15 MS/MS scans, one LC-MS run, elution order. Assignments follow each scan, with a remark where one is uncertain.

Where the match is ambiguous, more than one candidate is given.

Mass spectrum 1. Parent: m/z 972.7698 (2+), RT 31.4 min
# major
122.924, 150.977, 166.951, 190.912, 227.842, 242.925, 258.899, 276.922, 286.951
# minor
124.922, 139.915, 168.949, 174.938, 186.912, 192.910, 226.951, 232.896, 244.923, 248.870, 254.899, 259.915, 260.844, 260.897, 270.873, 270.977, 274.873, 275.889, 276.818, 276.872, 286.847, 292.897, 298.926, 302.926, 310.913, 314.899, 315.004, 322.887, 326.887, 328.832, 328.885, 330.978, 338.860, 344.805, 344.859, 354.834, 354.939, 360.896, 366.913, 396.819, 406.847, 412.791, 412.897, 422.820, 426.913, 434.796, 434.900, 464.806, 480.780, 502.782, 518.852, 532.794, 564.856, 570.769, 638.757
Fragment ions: no ion series assigned
Call: unidentified

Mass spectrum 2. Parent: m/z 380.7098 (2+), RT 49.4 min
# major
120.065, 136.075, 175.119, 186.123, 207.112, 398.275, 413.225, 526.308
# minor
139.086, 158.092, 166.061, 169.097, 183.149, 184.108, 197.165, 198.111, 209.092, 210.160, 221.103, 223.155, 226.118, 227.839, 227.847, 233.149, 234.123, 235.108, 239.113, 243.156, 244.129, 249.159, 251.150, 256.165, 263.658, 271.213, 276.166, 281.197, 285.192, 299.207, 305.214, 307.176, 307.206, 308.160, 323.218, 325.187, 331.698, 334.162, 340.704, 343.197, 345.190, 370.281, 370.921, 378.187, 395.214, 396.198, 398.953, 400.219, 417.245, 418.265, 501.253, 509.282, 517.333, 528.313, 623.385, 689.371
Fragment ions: no ion series assigned
Call: no reliable match

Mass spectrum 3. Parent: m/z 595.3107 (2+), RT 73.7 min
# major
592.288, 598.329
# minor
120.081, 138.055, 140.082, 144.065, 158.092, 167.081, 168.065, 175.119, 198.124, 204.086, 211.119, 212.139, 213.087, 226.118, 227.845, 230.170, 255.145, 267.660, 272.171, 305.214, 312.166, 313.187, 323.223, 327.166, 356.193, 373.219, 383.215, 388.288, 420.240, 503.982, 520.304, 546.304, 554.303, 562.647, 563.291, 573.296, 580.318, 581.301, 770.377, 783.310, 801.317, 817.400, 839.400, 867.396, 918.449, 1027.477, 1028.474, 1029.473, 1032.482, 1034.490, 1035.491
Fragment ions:
  175.12 y1 +R
  272.17 y2 +P
  770.38 y8
  420.24 b1 +(tmtpro)-D
  918.45 b7
  158.09 y1-NH3
  255.15 y2-NH3
  312.17 y3-NH3
  305.21 whole tag
Call: (tmtpro)-DSPAEGGPR (prob. 0.45)

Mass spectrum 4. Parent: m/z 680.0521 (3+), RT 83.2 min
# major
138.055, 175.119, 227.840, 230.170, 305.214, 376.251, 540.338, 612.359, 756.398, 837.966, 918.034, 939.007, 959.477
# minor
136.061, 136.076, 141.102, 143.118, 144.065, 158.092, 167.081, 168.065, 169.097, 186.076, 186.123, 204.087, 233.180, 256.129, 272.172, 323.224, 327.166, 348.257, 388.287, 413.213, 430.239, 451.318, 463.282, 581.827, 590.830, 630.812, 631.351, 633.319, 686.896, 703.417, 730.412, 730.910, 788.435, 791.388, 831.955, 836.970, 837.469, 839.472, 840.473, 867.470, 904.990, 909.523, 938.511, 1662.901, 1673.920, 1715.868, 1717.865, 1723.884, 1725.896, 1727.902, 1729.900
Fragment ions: no ion series assigned
Call: no confident match

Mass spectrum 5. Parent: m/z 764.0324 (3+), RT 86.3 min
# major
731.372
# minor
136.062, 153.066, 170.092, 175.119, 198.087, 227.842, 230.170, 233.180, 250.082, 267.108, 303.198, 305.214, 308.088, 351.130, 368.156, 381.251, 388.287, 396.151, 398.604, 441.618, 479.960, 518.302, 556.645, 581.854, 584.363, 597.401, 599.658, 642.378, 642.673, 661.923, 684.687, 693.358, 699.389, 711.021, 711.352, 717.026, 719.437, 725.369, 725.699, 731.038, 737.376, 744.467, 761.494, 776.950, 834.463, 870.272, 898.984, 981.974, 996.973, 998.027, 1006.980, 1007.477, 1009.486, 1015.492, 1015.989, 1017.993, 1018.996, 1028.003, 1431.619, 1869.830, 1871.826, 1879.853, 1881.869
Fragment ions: no ion series assigned
Call: not identified

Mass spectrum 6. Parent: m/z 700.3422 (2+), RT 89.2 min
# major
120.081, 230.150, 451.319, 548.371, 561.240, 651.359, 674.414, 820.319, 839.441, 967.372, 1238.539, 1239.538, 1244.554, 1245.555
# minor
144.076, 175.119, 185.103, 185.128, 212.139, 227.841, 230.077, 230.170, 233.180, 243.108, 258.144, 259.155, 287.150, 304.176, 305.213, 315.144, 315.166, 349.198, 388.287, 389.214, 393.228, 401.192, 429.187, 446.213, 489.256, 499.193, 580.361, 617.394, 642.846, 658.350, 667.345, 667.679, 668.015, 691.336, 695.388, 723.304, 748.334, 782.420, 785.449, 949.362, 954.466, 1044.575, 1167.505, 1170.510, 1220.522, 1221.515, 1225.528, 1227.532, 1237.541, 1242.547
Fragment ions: no ion series assigned
Call: no peptide assigned

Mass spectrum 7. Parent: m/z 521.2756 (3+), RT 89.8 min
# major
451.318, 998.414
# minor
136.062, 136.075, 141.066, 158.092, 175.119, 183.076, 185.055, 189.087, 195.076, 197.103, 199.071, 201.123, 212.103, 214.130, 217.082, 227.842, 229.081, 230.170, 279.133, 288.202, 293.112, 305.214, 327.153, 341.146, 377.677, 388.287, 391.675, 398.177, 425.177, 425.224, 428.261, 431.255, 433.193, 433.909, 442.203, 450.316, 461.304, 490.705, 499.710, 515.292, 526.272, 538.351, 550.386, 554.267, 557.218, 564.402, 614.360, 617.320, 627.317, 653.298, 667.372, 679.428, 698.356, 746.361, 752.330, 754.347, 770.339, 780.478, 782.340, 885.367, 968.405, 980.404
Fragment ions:
  451.32 y1 +K(tmtpro)
  564.40 y2 +L
  679.43 y3 +D
  998.41 b8
  980.40 b8-H2O
  305.21 whole tag
Call: (ac)-TFTFQSEDLK(tmtpro) (prob. 0.25)

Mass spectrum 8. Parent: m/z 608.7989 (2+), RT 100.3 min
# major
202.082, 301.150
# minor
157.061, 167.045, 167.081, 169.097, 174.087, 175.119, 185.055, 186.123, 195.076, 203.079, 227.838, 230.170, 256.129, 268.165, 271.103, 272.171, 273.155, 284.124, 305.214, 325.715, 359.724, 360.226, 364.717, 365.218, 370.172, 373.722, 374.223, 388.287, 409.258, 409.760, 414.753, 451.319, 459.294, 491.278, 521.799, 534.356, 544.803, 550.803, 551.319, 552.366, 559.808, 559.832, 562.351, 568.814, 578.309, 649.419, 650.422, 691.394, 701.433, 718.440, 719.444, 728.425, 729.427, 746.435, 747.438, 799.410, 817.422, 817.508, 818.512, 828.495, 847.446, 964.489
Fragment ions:
  175.12 y1 +R
  272.17 y2 +P
  491.28 b2 +(tmtpro)-AD
  578.31 b3 +S
  691.39 b4 +L
  847.45 b6-H3PO4
  559.81 precursor-H3PO4^2+
  305.21 whole tag
Call: (tmtpro)-ADSLSS(ph)PR (prob. 0.65); alternatively (tmtpro)-ADSLS(ph)SPR (prob. 0.05)

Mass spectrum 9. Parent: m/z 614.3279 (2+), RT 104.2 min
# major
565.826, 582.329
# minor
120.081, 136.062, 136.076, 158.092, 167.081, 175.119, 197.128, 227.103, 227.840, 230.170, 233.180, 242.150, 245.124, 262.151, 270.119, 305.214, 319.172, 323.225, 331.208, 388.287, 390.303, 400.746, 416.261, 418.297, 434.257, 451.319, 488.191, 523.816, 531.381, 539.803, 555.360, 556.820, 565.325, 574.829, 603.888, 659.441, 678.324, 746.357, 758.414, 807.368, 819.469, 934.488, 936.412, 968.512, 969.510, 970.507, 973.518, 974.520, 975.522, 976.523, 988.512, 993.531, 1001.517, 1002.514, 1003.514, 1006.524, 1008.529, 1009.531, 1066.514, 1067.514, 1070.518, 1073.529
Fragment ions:
  175.12 y1 +R
  262.15 y2 +S
  418.30 b1 +(tmtpro)-L
  531.38 b2 +L
  659.44 b3 +Q
  819.47 b4 +C(cam)
  158.09 y1-NH3
  245.12 y2-NH3
  746.36 y6-CH4SO
  390.30 a1
  582.33 precursor-CH4SO^2+
  305.21 whole tag
Call: (tmtpro)-LLQC(cam)M(ox)SR (prob. 0.90)
Modifications: a TMTpro tag on the N-terminus, carbamidomethylation on C4 and oxidation on M5
Error: -1.9 ppm
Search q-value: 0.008

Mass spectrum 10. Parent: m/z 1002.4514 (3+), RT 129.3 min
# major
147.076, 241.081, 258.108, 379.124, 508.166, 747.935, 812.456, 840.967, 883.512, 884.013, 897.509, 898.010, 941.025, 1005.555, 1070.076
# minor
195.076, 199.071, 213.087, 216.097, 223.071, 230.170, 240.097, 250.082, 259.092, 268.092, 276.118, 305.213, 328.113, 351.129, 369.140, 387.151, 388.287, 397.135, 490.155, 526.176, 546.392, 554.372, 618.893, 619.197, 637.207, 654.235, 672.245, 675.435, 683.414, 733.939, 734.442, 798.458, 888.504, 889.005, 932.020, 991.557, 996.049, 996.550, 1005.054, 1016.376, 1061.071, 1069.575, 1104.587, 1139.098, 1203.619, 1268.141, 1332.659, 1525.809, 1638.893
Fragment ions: no ion series assigned
Call: no peptide assigned

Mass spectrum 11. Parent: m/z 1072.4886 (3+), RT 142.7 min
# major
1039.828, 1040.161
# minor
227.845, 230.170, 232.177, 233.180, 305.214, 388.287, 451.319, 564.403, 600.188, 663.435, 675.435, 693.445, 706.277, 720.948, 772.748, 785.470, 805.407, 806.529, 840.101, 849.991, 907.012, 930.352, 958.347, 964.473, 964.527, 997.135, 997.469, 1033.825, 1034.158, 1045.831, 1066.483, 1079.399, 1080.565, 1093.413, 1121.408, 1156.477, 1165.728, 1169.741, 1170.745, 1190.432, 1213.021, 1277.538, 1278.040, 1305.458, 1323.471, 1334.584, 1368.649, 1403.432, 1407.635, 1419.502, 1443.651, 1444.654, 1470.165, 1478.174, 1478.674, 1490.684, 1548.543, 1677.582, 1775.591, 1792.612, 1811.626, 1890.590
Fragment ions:
  451.32 y1 +K(tmtpro)
  693.45 y3 +IE
  806.53 y4 +I
  675.44 y3-H2O
  1156.48 b17-H3PO4^2+
  1213.02 b18-H3PO4^2+
  1039.83 precursor-H3PO4^3+
  1066.48 precursor-H2O^3+
  305.21 whole tag
  1040.16 precursor-H3PO4^3+ M+1
Call: (tmtpro)-EDADEPGRVPTEDY(ph)M(ox)S(ph)HIIEK(tmtpro) (prob. 0.20); alternatively (tmtpro)-EDADEPGRVPT(ph)EDY(ph)M(ox)SHIIEK(tmtpro) (prob. 0.20); alternatively (tmtpro)-EDADEPGRVPT(ph)EDYM(ox)S(ph)HIIEK(tmtpro) (prob. 0.15)

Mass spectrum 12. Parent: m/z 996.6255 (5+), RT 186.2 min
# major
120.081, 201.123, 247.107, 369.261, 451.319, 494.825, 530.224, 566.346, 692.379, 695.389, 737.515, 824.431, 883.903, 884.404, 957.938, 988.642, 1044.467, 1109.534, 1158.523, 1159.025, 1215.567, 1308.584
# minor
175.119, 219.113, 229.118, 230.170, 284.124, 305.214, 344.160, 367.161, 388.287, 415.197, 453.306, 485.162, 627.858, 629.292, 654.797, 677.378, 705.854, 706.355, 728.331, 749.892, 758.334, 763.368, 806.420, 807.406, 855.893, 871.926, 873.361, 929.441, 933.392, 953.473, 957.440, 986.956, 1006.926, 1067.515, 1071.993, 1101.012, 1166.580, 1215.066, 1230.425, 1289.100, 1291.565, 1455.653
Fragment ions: no ion series assigned
Call: unknown

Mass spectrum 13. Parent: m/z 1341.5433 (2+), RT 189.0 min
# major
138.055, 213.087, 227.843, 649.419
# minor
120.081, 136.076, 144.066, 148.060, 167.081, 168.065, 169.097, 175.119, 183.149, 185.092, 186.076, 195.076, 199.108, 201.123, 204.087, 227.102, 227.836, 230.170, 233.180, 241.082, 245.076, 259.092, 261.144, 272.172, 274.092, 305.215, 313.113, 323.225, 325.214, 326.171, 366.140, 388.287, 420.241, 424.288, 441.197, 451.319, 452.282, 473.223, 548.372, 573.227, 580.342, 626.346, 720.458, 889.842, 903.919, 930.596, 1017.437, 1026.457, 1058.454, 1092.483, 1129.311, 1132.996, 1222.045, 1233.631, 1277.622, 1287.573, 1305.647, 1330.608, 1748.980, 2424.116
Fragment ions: no ion series assigned
Call: no confident match

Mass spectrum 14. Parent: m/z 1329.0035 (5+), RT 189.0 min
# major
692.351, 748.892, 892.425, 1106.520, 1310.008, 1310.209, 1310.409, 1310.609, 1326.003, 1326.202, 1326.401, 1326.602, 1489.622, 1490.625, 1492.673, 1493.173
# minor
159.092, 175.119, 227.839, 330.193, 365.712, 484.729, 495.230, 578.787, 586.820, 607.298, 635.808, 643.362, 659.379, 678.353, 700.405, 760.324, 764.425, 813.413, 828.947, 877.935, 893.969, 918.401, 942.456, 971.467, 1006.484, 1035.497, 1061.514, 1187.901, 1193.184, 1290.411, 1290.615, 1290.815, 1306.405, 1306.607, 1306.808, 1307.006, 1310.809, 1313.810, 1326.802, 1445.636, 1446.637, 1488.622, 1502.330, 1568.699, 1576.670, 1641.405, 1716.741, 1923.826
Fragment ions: no ion series assigned
Call: no peptide assigned

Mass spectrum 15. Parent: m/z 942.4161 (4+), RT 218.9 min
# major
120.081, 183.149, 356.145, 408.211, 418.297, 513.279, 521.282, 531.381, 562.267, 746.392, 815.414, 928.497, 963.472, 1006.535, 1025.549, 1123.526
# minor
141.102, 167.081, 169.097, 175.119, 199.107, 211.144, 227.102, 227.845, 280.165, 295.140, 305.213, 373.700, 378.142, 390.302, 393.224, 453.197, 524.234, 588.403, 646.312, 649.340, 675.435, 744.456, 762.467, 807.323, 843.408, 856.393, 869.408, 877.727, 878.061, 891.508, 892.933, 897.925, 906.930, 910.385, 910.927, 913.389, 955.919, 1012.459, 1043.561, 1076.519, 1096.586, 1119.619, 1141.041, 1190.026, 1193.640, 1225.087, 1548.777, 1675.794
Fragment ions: no ion series assigned
Call: unassigned

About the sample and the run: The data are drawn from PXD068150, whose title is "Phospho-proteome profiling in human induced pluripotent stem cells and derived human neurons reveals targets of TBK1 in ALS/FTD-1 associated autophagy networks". Sample: Homo sapiens. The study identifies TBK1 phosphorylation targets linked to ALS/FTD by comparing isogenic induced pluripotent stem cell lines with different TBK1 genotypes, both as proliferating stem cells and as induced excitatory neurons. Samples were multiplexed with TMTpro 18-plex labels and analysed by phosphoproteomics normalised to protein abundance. Recorded for this sample: method: TMTpro 18-plex, Orbitrap HCD MS2. Proteolytic enzyme: trypsin. Dissociation method: HCD.